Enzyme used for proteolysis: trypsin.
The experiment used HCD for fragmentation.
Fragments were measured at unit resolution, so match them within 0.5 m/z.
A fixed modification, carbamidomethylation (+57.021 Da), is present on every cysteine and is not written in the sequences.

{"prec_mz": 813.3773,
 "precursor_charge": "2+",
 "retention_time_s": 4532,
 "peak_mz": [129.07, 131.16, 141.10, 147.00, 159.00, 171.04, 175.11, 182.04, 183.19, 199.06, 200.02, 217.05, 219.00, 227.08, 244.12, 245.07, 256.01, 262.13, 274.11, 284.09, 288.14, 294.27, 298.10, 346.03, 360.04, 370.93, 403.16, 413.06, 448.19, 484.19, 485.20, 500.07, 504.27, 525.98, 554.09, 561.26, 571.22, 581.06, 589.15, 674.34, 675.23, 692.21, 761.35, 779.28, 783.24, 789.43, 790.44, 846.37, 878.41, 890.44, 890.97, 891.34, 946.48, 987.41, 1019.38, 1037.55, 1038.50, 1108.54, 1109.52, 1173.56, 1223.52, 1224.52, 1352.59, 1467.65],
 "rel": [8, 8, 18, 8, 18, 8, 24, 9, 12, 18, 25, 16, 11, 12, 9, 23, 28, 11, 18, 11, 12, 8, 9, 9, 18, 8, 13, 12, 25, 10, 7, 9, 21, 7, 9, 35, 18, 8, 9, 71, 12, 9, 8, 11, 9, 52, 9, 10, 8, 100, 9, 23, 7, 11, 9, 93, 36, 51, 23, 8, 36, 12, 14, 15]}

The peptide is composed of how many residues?
It has 14 residues.

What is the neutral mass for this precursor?
(m/z − 1.00728) × 2 = 1624.740 Da.

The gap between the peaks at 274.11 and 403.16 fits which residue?
With a residue mass of 129.04, glutamate (E) matches the gap of 129.05.

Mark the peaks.
y1 +R (175.11), y2 +L (288.14), y3 +C (448.19), y4 +L (561.26), y5 +I (674.34), y6 +D (789.43), y7 +T (890.44), y8 +F (1037.55), y9 +A (1108.54), y10 +D (1223.52), y11 +E (1352.59), y12 +D (1467.65), b2 +GT (159.00), b3 +D (274.11), b4 +E (403.16), b6 +DA (589.15), b2-H2O (141.10), b3-H2O (256.01), b5-H2O (500.07), b6-H2O (571.22), a2 (131.16), y5 M+1 (675.23), y6 M+1 (790.44), y8 M+1 (1038.50), y9 M+1 (1109.52), y10 M+1 (1224.52)

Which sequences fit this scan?
GTDEDAFTDILCLR
Reliability: almost certain, 99%